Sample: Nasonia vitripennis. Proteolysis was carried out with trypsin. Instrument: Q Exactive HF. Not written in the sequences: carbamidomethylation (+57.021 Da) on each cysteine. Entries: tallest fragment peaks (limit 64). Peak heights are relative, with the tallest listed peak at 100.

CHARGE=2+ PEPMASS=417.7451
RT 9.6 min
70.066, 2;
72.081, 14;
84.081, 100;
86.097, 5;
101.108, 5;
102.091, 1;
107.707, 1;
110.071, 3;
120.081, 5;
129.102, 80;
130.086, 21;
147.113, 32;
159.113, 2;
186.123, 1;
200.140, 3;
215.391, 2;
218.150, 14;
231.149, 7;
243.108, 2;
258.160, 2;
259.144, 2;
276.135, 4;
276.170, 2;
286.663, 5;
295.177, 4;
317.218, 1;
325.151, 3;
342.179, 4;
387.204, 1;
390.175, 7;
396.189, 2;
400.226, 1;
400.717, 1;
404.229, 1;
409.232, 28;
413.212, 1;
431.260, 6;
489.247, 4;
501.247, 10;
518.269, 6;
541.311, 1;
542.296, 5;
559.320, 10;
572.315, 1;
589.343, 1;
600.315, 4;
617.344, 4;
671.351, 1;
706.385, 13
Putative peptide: KFQNVAK
Estimated confidence: 99%
Mods: none | Precursor error: -0.3 ppm | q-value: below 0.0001 | Protein: Heat shock protein 83 (100114164, A0A7M7G1R4) | Position in protein: 589-595 | Order taken from the database: none
Fragment ions: y1+ at 147.11; y2+ at 218.15; y3+ at 317.22; y4+ at 431.26; y5+ at 559.32; y6+ at 706.39; b2+ at 276.17; b3+ at 404.23; b4+ at 518.27; b5+ at 617.34; y1-H2O+ at 129.10; y1-NH3+ at 130.09; y2-H2O+ at 200.14; y5-NH3+ at 542.30; b2-H2O+ at 258.16; b2-NH3+ at 259.14; b3-NH3+ at 387.20; b4-NH3+ at 501.25; b5-NH3+ at 600.32; b6-NH3+ at 671.35; a1+ at 101.11; a5+ at 589.34; prec-NH3++ at 409.23; internal-QN at 243.11; internal-FQ at 276.14; internal-QNV at 342.18; internal-FQN at 390.18; internal-QNVA at 413.21; internal-FQNV at 489.25; imm. V at 72.08; imm. K-NH3 at 84.08; imm. F at 120.08